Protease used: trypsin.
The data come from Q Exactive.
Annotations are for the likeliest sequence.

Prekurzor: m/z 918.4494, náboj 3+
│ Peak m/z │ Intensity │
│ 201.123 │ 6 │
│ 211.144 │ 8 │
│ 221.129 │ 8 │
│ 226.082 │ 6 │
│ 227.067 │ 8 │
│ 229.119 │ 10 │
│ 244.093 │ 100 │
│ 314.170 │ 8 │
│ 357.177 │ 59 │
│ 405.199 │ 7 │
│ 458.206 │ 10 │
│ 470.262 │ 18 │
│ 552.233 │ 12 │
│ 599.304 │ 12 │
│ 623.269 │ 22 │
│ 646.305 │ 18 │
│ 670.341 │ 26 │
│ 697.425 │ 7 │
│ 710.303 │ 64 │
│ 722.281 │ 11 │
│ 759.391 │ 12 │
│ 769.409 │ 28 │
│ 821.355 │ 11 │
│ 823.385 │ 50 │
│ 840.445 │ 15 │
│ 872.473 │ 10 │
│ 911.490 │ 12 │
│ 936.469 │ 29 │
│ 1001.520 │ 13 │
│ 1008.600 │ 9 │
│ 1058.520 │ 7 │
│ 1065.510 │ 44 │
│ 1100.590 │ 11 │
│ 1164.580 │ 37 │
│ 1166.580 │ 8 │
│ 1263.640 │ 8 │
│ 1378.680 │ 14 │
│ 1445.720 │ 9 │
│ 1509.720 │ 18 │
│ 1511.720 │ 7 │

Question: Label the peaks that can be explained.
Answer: 405.199 [y3] | 552.233 [y4] | 623.269 [y5] | 710.303 [y6] | 823.385 [y7] | 936.469 [y8] | 1065.510 [y9] | 1164.580 [y10] | 1263.640 [y11] | 1378.680 [y12] | 1509.720 [y13] | 244.093 [b2] | 357.177 [b3] | 470.262 [b4] | 599.304 [b5] | 670.341 [b6] | 769.409 [b7] | 1058.520 [b10] | 646.305 [y6-CH4SO] | 759.391 [y7-CH4SO] | 872.473 [y8-CH4SO] | 1001.520 [y9-CH4SO] | 1100.590 [y10-CH4SO] | 1445.720 [y13-CH4SO] | 226.082 [b2-H2O] | 227.067 [b2-NH3] | 201.123 [IS internal] | 229.119 [VE internal] | 314.170 [IEA internal]

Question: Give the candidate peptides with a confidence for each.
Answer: DQIIEAVSAMSVMDVVELISAM[+15.9949]EEK [very high]

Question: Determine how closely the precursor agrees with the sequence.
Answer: With a calculated m/z of 918.4480, the error comes to +1.6 ppm.